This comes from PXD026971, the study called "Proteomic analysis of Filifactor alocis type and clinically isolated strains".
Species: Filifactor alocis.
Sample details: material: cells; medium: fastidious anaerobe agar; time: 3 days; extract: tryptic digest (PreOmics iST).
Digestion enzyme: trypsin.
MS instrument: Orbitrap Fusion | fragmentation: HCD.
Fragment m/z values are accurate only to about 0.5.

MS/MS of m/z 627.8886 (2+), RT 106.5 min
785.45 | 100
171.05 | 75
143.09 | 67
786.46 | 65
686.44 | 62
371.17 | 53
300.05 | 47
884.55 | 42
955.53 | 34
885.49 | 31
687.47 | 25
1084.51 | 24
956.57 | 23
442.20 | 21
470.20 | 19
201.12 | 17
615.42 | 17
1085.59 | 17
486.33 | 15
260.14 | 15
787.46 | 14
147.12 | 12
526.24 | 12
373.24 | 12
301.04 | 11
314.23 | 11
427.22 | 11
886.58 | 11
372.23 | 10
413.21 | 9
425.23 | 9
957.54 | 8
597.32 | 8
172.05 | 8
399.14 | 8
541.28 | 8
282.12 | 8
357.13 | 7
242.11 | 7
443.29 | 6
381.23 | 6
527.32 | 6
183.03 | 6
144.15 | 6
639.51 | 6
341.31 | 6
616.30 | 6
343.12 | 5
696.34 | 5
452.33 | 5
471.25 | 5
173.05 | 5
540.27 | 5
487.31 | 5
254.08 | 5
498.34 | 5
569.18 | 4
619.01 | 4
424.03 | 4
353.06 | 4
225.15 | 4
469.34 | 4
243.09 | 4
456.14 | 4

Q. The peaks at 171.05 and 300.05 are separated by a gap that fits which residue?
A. The distance between the peaks is 129.00, which fits the residue mass of glutamate (E), 129.04.

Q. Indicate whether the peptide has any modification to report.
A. No, there is none to report.

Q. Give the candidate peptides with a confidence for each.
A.
1) GLEAVVAELLLK | 99%

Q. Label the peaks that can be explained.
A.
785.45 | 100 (y7)
171.05 | 75 (b2)
143.09 | 67 (a2)
786.46 | 65 (y7 13C)
686.44 | 62 (y6)
371.17 | 53 (b4)
300.05 | 47 (b3)
884.55 | 42 (y8)
955.53 | 34 (y9)
885.49 | 31 (unassigned)
687.47 | 25 (y6 13C)
1084.51 | 24 (y10)
956.57 | 23 (y9 13C)
442.20 | 21 (a5)
470.20 | 19 (b5)
201.12 | 17 (unassigned)
615.42 | 17 (y5)
1085.59 | 17 (y10 13C)
486.33 | 15 (y4)
260.14 | 15 (y2)
787.46 | 14 (unassigned)
147.12 | 12 (y1)
526.24 | 12 (unassigned)
373.24 | 12 (y3)
301.04 | 11 (unassigned)
314.23 | 11 (unassigned)
427.22 | 11 (unassigned)
886.58 | 11 (unassigned)
372.23 | 10 (b4 13C)
413.21 | 9 (unassigned)
425.23 | 9 (unassigned)
957.54 | 8 (unassigned)
597.32 | 8 (y5-H2O)
172.05 | 8 (unassigned)
399.14 | 8 (unassigned)
541.28 | 8 (a6)
282.12 | 8 (b3-H2O)
357.13 | 7 (unassigned)
242.11 | 7 (y2-H2O)
443.29 | 6 (unassigned)
381.23 | 6 (unassigned)
527.32 | 6 (unassigned)
183.03 | 6 (unassigned)
144.15 | 6 (unassigned)
639.51 | 6 (unassigned)
341.31 | 6 (unassigned)
616.30 | 6 (y5 13C)
343.12 | 5 (a4)
696.34 | 5 (unassigned)
452.33 | 5 (b5-H2O)
471.25 | 5 (b5 13C)
173.05 | 5 (unassigned)
540.27 | 5 (unassigned)
487.31 | 5 (y4 13C)
254.08 | 5 (unassigned)
498.34 | 5 (unassigned)
569.18 | 4 (b6)
619.01 | 4 (precursor-H2O 2+)
424.03 | 4 (unassigned)
353.06 | 4 (b4-H2O)
225.15 | 4 (unassigned)
469.34 | 4 (unassigned)
243.09 | 4 (unassigned)
456.14 | 4 (unassigned)

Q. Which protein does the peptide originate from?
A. Putative competence-damage inducible protein (cinA, D6GU62), residues 261 to 272.

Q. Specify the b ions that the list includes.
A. b2, b3, b4, b5 and b6.